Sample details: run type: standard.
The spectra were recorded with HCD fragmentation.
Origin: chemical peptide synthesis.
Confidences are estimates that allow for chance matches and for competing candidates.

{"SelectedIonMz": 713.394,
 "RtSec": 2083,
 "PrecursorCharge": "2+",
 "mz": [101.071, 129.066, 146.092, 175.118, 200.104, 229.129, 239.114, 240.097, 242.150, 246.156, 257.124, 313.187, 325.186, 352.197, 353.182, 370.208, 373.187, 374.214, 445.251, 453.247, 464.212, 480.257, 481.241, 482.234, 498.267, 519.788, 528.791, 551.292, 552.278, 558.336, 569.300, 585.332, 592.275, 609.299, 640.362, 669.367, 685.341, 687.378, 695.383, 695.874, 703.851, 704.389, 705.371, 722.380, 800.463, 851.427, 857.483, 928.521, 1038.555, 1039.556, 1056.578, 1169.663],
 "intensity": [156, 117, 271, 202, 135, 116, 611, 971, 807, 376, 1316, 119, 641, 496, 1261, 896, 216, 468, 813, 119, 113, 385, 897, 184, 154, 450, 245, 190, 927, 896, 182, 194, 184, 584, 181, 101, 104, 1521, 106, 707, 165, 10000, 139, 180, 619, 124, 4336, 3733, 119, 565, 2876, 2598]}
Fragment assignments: 175.118 (y1), 246.156 (y2), 374.214 (y3), 445.251 (y4), 558.336 (y5), 687.378 (y6), 800.463 (y7), 857.483 (y8), 928.521 (y9), 1056.578 (y10), 528.791 (y10^2+), 1169.663 (y11), 585.332 (y11^2+), 257.124 (b2), 370.208 (b3), 498.267 (b4), 569.300 (b5), 669.367 (y6-H2O), 1039.556 (y10-NH3), 519.788 (y10-H2O^2+), 640.362 (y12-H2O^2+), 239.114 (b2-H2O), 240.097 (b2-NH3), 352.197 (b3-H2O), 353.182 (b3-NH3), 480.257 (b4-H2O), 481.241 (b4-NH3), 551.292 (b5-H2O), 552.278 (b5-NH3), 609.299 (b6-NH3), 722.380 (b7-NH3), 851.427 (b8-NH3), 101.071 (a1), 229.129 (a2), 704.389 (prec-H2O^2+), 129.066 (internal AG), 200.104 (internal QA), 242.150 (internal QI), 313.187 (internal IQA)
Call: QQIQAGLELAQAR, probability 99%
Modified residues: none
Explained intensity: 93%
Bond coverage: 11 of 12
Observed mass: 1424.773 Da